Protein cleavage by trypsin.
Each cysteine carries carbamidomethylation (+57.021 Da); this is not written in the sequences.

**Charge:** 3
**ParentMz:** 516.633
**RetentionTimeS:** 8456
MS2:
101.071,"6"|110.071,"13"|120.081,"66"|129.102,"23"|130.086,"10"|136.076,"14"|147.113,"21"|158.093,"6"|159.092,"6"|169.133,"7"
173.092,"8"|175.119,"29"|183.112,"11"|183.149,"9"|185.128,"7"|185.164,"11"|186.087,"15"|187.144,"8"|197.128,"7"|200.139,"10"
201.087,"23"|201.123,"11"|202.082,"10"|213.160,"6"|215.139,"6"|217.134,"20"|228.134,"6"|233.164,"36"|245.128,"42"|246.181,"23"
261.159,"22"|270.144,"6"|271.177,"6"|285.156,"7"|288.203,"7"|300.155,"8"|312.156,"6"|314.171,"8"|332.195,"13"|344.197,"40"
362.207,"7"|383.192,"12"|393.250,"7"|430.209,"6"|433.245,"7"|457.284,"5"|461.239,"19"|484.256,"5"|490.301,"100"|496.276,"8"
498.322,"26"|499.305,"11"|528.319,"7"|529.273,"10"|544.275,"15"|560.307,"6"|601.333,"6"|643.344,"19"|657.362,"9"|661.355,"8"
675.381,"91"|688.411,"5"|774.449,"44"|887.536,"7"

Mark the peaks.
147.113 → y1
246.181 → y2
393.250 → y3
197.128 → y3²⁺
490.301 → y4
675.381 → y6
887.536 → y8
261.159 → b2
560.307 → b5
661.355 → b6
129.102 → y1-H2O
130.086 → y1-NH3
601.333 → y5-NH3
643.344 → b6-H2O
233.164 → a2
774.449 → p²⁺
158.093 → internal GQ-CO
185.164 → internal LV-CO
186.087 → internal GQ
187.144 → internal IT-CO
213.160 → internal LV
215.139 → internal IT
217.134 → internal PF-CO
245.128 → internal PF
285.156 → internal VGQ
300.155 → internal LGE
344.197 → internal PFV
430.209 → internal GQPF
101.071 → imm(Q)
120.081 → imm(F)

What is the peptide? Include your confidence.
FLGEITLVGQPFVK (99%)

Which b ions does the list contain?
b2, b5 and b6.

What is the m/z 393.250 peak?
m/z 393.250 is labelled y3, which refers to the last 3 residues (FVK), charge 1+.

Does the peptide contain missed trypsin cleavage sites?
No, none.